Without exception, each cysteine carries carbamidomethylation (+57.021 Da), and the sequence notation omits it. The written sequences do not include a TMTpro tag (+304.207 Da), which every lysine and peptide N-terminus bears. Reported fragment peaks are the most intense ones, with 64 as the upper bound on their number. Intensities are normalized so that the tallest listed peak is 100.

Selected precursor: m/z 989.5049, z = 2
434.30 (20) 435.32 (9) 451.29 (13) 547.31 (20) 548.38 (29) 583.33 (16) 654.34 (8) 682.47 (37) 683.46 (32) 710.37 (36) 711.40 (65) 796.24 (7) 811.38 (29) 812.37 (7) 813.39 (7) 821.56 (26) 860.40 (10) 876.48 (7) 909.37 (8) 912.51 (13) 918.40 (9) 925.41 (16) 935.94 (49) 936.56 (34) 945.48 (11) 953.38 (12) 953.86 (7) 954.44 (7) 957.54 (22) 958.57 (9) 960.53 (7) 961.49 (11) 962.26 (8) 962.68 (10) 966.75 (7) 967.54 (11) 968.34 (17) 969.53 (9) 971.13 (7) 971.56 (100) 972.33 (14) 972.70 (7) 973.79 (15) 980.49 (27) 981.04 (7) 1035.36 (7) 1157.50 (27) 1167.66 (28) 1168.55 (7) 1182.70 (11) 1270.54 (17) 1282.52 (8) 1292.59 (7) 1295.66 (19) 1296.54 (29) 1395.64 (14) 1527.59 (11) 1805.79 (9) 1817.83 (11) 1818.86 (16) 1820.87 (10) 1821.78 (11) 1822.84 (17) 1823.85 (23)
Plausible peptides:
* YDLDACDIQEK | near certain
Modified residues: only the fixed ones | Molecular formula: C73[13C]14H138N16[15N]4O29S | Mass error: -2.9 ppm | Matched intensity: 25% | Backbone bonds with an ion: 7 of 10 | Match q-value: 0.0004 | From protein: Cyclin-G-associated kinase (GAK, O14976) | Protein positions: 686-696 | Observed mass: 1976.995 Da | Order not shown by the fragments: Y1-D2, A5-C6, Q9-E10
Ions assigned:
y1-NH3: 434.30
y1: 451.29
b2: 583.33
b4: 811.38
b4 13C: 812.37
y4: 821.56
y5: 936.56
precursor-H2O^2: 980.49
b7: 1157.50
y7: 1167.66
y7 13C: 1168.55
b8: 1270.54
y8: 1282.52
y9: 1395.64
b10: 1527.59

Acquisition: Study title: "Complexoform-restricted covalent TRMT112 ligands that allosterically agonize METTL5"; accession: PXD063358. Sample species: Homo sapiens. Conditions of this sample: strain: Ramos; material: cells; extract: streptavidin enrichment of probe-labelled proteins (protein-directed ABPP); method: TMT multiplex, MS3, Orbitrap; multiplexed conditions: DMSO or competitors FWG-1A, FWG-1B, FWG-2A, FWG-2B (50 µM, 3 h) followed by alkyne probes FWG-3A, FWG-3B, FWG-4A, FWG-4B (10 µM, 1 h); fraction: 05. The digest was prepared with trypsin. Tandem mass spectra were obtained by CID. Fragment tolerance: 0.5 m/z.